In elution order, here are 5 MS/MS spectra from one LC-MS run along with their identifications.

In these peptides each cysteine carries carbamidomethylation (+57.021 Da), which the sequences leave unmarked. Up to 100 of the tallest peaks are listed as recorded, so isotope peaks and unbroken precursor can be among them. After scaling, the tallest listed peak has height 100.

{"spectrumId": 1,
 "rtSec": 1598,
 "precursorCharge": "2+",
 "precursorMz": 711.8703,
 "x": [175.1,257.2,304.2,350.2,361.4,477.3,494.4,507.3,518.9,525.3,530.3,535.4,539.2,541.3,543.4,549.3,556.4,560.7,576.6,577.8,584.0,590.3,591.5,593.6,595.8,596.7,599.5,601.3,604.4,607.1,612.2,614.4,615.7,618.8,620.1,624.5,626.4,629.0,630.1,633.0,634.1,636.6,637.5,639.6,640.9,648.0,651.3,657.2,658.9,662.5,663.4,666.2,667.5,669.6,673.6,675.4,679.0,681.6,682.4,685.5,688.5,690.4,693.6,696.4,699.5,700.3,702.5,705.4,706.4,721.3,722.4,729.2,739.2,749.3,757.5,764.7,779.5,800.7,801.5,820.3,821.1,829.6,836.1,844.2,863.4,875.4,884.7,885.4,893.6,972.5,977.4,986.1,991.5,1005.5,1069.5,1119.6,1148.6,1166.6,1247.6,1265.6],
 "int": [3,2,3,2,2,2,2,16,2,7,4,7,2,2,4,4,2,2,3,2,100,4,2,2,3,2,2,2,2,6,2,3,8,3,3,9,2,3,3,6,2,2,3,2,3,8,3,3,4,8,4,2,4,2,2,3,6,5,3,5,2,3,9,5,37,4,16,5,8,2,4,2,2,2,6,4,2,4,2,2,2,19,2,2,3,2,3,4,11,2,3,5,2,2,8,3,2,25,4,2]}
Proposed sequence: KKPPQGQEPEER 99%
Mods: none | Intensity explained: 33% | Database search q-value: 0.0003 | Species: Pogona vitticeps
Labelled peaks:
- y10^2, 584.0
- y10, 1166.6
- precursor-H2O^2, 702.5
- b8, 893.6
- y9, 1069.5
- y4, 530.3
- b10, 1119.6
- y2, 304.2
- y1, 175.1
- b2, 257.2

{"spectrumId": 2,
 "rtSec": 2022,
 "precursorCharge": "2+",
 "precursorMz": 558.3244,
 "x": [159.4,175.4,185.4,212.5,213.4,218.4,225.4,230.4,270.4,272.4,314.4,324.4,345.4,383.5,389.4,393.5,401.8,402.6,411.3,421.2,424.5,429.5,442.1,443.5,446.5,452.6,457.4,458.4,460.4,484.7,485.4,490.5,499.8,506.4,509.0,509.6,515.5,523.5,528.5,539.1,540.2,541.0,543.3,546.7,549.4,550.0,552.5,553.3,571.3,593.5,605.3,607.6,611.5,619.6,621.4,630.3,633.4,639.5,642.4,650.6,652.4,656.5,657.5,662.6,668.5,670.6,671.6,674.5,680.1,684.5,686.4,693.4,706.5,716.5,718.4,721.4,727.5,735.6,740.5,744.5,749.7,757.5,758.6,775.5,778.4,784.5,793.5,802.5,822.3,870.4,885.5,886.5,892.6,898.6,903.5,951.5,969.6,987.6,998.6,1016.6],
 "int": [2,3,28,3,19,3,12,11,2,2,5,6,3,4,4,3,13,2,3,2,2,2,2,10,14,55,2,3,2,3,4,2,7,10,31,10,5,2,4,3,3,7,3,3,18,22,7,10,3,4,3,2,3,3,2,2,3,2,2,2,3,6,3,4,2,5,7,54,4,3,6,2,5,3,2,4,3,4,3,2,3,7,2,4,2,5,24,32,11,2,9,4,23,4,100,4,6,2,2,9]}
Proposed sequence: VLTKDLGGNAK 99%
Mods: none | Intensity explained: 54% | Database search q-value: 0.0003 | Species: Pogona vitticeps
Labelled peaks:
- y9, 903.5
- y9^2, 452.6
- y7, 674.5
- y8, 802.5
- y10^2, 509.0
- a2, 185.4
- b2, 213.4
- precursor-H2O^2, 549.4
- y5, 446.5
- y8^2, 401.8
- y9-H2O^2, 443.5
- y10, 1016.6
- y9-H2O, 885.5
- b10, 969.6
- y7-H2O, 656.5
- b6, 670.6
- b9, 898.6
- y4, 389.4
- y7-H2O 13C, 657.5
- b7, 727.5
- y10-H2O, 998.6
- b4-H2O, 424.5

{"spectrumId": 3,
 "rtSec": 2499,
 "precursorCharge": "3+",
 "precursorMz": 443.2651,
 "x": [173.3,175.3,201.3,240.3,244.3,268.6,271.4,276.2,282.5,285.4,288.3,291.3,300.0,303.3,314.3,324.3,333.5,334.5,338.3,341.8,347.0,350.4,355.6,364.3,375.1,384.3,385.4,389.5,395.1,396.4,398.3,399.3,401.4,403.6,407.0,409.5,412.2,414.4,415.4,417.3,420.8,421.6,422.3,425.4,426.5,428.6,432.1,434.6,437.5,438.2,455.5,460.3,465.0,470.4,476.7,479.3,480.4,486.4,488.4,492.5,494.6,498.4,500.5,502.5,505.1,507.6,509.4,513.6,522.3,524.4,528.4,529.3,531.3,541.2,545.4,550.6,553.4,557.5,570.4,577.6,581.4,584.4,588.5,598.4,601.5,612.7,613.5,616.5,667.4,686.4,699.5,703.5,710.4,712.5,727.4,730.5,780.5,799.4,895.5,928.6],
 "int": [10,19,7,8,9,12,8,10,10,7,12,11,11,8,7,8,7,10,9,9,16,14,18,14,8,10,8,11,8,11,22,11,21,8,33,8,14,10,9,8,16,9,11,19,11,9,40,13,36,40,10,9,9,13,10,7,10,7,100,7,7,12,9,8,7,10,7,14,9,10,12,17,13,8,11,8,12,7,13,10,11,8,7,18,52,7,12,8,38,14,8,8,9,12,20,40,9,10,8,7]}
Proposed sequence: RKQGQELSLIR 99%
Mods: none | Intensity explained: 30% | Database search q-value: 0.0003 | Species: Pogona vitticeps
Labelled peaks:
- y4, 488.4
- y5, 601.5
- y6, 730.5
- precursor-H2O^3, 437.5
- y3, 401.4
- b6, 727.4
- y1, 175.3
- b5, 598.4
- b6^2, 364.3
- b4, 470.4
- y2, 288.3
- b5^2, 300.0
- y3-NH3, 384.3
- b10^2 or y10-H2O^2, 577.6
- y9^2, 522.3
- y5-NH3, 584.4
- b2, 285.4
- y3^2, 201.3

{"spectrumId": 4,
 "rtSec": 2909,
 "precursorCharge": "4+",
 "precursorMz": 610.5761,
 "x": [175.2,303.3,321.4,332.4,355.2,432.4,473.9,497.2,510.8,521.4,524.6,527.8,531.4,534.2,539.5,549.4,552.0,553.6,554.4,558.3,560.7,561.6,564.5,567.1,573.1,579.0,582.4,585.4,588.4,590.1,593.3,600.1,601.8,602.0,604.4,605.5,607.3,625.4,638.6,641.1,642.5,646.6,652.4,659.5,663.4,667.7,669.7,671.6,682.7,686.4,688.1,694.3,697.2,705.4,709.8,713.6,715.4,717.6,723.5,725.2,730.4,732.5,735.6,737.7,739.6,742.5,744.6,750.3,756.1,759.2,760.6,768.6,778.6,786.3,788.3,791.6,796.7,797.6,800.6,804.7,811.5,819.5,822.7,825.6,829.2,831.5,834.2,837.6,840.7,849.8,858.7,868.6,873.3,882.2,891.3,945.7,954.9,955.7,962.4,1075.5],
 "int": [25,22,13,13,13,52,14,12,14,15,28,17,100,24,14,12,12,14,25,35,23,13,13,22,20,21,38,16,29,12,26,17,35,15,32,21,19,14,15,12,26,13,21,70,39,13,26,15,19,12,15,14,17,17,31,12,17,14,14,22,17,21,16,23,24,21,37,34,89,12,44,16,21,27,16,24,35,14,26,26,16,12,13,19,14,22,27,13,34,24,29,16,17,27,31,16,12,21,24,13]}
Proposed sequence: SSPTDKHTLVKGIIDSTQVEQR 99%
Mods: none | Intensity explained: 23% | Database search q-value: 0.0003 | Species: Pogona vitticeps
Labelled peaks:
- y4, 531.4
- y20^3 or b21^3, 756.1
- y5, 659.5
- y3, 432.4
- y6, 760.6
- b16^2, 840.7
- b17^2, 891.3
- y1 or b2, 175.2
- b14^2, 739.6
- y8, 962.4
- y2, 303.3

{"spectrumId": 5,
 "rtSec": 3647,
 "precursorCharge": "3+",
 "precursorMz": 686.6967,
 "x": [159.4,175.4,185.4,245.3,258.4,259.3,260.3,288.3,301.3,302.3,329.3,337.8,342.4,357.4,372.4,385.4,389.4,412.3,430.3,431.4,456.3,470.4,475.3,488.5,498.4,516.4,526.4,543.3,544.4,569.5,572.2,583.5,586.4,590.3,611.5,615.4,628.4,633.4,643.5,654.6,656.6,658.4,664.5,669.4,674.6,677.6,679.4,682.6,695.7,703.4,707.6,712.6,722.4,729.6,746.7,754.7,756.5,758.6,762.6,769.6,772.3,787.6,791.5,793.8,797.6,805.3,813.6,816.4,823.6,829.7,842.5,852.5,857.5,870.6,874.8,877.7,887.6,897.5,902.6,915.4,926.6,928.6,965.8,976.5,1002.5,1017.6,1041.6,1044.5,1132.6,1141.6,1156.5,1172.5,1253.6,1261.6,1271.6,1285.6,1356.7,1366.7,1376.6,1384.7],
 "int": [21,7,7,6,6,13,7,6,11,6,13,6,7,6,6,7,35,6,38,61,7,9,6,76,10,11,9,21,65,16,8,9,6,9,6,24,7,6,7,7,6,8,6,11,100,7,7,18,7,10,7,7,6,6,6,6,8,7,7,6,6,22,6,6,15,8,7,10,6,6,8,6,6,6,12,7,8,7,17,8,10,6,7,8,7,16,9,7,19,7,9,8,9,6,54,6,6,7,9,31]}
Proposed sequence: VKEVLLDEDDDLWVTLR 99%
Mods: none | Intensity explained: 44% | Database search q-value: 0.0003 | Species: Pogona vitticeps
Labelled peaks:
- y5, 674.6
- y4, 488.5
- b11, 1271.6
- y3, 389.4
- b12, 1384.7
- y6, 787.6
- y9, 1132.6
- b6, 682.6
- y7, 902.6
- y8, 1017.6
- b5, 569.5
- b7, 797.6
- a3, 329.3
- b8, 926.6
- y11, 1376.6
- b9, 1041.6
- b11-H2O, 1253.6
- b10, 1156.5
- y4-H2O, 470.4
- y14-H2O^2, 842.5
- b4, 456.3
- b12-H2O, 1366.7
- b6-H2O, 664.5
- y5^2, 337.8
- b3, 357.4
- y10, 1261.6
- y2, 288.3
- y5-H2O, 656.6

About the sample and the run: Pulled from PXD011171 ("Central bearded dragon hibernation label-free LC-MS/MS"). Derived from Pogona vitticeps. Proteolysis: trypsin. MS used: Orbitrap Fusion Lumos. Fragments were measured at unit resolution, so match them within 0.5 m/z.